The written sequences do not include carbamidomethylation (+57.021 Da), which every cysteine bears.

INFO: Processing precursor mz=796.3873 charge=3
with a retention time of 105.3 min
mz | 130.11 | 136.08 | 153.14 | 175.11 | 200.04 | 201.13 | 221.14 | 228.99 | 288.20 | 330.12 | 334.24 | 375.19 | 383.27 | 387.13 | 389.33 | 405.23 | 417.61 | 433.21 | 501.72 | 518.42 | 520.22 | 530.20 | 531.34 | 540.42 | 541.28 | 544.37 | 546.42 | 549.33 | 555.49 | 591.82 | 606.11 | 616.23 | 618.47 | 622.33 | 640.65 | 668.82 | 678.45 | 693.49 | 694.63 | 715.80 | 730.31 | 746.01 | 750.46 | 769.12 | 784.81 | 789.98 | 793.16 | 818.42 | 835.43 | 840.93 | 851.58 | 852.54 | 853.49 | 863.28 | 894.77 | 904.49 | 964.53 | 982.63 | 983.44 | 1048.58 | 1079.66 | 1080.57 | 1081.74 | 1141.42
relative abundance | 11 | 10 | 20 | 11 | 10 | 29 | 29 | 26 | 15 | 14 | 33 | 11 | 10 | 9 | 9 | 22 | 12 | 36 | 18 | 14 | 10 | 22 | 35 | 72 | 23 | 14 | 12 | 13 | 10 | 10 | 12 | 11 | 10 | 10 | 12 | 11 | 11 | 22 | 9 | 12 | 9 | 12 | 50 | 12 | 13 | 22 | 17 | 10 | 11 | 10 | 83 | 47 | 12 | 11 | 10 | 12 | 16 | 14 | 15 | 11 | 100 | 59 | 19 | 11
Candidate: YGLVISDWNMEPMTGYELLR (confident, 99%)
PTMs: none
Theoretical neutral mass: 2386.1337 Da
Bonds covered: 13 of 19
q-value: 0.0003
From protein: Response regulator (BK022_06525, A0A1S1P7M1)
Residues: 52-71
Organism: Methylorubrum extorquens
Precursor neutral mass: 2386.140 Da
Order not shown by the fragments: Y1-G2, S6-N9, M10-E11, E17-L18
Fragment matches: 1079.66 y9 | 851.58 y7 | 540.42 y9²⁺ | 1080.57 y9 13C | 750.46 y6 | 852.54 y7 13C | 433.21 b4 | 334.24 b3 | 221.14 b2 | 530.20 y4 | 693.49 y5 | 964.53 y8-H2O | 288.20 y2 | 982.63 y8 | 546.42 b5 | 769.12 b13²⁺ | 1048.58 b9 | 175.11 y1 | 136.08 Imm-Y | 383.27 y3-H2O | 694.63 y5 13C

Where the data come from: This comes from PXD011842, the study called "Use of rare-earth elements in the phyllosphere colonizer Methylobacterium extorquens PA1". The sample material stems from Methylorubrum extorquens PA1. Sample details: strain: PA1; material: bacterial cells. Digestion was done with trypsin. These are HCD spectra acquired on Orbitrap Fusion. Fragment tolerance: 0.5 m/z.